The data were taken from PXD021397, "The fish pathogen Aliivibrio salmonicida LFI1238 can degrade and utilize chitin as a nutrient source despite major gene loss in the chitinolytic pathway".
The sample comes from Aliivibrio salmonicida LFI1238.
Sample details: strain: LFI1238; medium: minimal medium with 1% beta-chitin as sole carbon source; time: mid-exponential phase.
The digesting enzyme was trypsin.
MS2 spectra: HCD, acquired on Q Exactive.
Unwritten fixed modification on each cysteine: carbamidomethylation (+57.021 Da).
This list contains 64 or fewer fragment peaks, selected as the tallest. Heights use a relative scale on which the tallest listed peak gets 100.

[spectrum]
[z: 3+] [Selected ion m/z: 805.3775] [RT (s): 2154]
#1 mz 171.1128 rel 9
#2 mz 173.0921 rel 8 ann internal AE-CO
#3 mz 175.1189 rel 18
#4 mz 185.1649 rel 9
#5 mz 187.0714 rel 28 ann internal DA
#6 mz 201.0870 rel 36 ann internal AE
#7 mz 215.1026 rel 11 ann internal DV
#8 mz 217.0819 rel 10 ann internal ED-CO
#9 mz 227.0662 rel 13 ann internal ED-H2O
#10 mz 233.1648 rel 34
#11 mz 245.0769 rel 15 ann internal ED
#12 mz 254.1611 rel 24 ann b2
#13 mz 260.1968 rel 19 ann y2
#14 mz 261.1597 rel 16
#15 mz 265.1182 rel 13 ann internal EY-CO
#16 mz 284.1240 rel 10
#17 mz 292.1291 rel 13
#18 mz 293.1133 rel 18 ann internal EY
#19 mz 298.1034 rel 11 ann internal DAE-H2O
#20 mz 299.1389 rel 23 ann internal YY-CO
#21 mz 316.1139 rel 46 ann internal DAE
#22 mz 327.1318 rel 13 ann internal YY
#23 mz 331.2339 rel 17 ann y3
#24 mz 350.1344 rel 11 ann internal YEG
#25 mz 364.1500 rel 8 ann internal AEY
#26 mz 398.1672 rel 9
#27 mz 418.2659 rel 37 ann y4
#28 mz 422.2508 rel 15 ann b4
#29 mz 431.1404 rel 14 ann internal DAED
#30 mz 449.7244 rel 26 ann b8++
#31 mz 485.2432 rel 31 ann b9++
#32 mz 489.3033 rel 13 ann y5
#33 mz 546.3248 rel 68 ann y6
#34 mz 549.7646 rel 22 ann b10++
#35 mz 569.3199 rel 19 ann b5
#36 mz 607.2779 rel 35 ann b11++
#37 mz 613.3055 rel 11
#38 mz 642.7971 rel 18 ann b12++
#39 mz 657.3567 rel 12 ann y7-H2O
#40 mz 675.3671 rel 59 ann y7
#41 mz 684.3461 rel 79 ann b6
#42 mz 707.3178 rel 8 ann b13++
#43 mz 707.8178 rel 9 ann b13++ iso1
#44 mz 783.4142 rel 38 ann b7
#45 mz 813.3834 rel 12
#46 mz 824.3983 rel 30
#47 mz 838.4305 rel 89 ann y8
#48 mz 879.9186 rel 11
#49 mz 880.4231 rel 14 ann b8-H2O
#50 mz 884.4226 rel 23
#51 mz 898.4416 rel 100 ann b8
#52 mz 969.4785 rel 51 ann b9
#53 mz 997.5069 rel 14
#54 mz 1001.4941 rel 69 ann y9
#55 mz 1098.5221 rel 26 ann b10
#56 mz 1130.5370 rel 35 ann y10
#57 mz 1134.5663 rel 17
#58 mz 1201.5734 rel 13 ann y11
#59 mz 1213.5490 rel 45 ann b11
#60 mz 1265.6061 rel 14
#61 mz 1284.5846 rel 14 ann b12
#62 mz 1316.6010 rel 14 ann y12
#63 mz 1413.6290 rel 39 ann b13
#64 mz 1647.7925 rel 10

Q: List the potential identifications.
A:
1) RPPAFDVDAEDAEYYEGASALK - confident

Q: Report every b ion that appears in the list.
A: b2, b4, b5, b6, b7, b8, b9, b10, b11, b12 and b13.

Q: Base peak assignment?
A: Ion: b8. m/z: 898.4416. Corresponds to the first 8 residues (RPPAFDVD), charge 1+.

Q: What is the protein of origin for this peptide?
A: RNA polymerase sigma factor (rpoE, B6EKN5), residues 93 to 114.

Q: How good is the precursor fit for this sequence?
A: Computed m/z 805.3764, giving +1.4 ppm error.